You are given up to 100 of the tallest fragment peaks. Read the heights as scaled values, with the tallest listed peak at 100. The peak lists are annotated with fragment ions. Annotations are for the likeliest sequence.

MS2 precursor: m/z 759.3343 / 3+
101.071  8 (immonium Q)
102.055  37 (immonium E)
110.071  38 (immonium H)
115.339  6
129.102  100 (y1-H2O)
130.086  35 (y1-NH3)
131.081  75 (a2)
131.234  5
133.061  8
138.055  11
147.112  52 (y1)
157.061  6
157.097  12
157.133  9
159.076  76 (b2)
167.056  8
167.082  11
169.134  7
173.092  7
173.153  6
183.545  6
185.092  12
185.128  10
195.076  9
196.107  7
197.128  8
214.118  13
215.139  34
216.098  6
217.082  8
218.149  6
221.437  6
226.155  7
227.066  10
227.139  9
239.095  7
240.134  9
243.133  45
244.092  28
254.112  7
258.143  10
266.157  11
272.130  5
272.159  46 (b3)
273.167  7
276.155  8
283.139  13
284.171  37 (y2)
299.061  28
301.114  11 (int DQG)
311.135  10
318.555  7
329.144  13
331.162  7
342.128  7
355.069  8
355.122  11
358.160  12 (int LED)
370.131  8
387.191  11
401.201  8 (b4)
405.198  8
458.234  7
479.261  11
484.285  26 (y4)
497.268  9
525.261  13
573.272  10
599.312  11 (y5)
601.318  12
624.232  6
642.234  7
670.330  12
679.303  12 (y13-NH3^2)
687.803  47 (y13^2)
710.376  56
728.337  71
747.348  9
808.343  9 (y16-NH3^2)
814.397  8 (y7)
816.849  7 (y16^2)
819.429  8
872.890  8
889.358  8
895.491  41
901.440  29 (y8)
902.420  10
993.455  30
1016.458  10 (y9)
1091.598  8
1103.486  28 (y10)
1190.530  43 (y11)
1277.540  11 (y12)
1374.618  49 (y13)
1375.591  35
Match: SALEDQGSNPSSSN[Deamidated]SSQDSLHK
Estimated confidence: fairly high
PTMs: deamidation on N14 | Molecular formula: C89H142N28O42 | Mass error: -1.1 ppm | Protein: Liprin-alpha-4 (PPFIA4, O75335) | Neutral mass: 2274.981 Da | Stretches of unproven order: S1-A2, D5-Q6, G7-N9, S16-Q17, S19-L20

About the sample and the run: This sample is of Homo sapiens origin. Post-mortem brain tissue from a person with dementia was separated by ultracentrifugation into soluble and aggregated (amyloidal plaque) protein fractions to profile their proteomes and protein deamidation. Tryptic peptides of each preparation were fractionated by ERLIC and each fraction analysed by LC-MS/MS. Sample details: run type: fraction series; material: post-mortem brain tissue; clinical group: dementia; fraction: ERLIC fraction 14. The protease here was trypsin. Note that fragmentation was by HCD.